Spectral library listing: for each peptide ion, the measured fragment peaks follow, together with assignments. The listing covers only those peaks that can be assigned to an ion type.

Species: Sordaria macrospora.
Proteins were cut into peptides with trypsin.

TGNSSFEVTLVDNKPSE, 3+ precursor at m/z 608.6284
mz 148.061 | i 0.071 | label y1
mz 159.076 | i 0.095 | label b2
mz 185.092 | i 0.044 | label internal PS
mz 185.164 | i 0.120 | label internal LV-CO
mz 187.144 | i 0.260 | label internal TL-CO
mz 202.082 | i 0.056 | label internal NS
mz 213.161 | i 0.045 | label internal LV
mz 215.103 | i 0.086 | label internal VD
mz 215.138 | i 0.117 | label internal TL
mz 243.146 | i 0.191 | label internal NK
mz 273.120 | i 0.064 | label b3
mz 277.118 | i 0.075 | label internal FE
mz 329.146 | i 0.099 | label internal VDN
mz 332.145 | i 0.454 | label y3
mz 358.172 | i 0.170 | label internal DNK
mz 360.153 | i 0.058 | label b4
mz 376.185 | i 0.036 | label internal FEV
mz 429.173 | i 0.062 | label b5-H2O
mz 447.183 | i 0.043 | label b5
mz 457.241 | i 0.100 | label internal VDNK
mz 460.240 | i 0.149 | label y4
mz 574.282 | i 0.404 | label y5
mz 576.240 | i 0.122 | label b6-H2O
mz 594.255 | i 0.038 | label b6
mz 672.286 | i 0.072 | label y6-NH3
mz 689.311 | i 0.984 | label y6
mz 723.293 | i 0.252 | label b7
mz 771.361 | i 0.039 | label y7-NH3
mz 788.379 | i 1.000 | label y7
mz 804.352 | i 0.065 | label b8-H2O
mz 805.334 | i 0.142 | label b8-NH3
mz 822.362 | i 0.136 | label b8
mz 901.460 | i 0.206 | label y8
mz 905.400 | i 0.424 | label b9-H2O
mz 906.384 | i 0.045 | label b9-NH3
mz 923.405 | i 0.128 | label b9
mz 1002.513 | i 0.182 | label y9
Estimated confidence: very high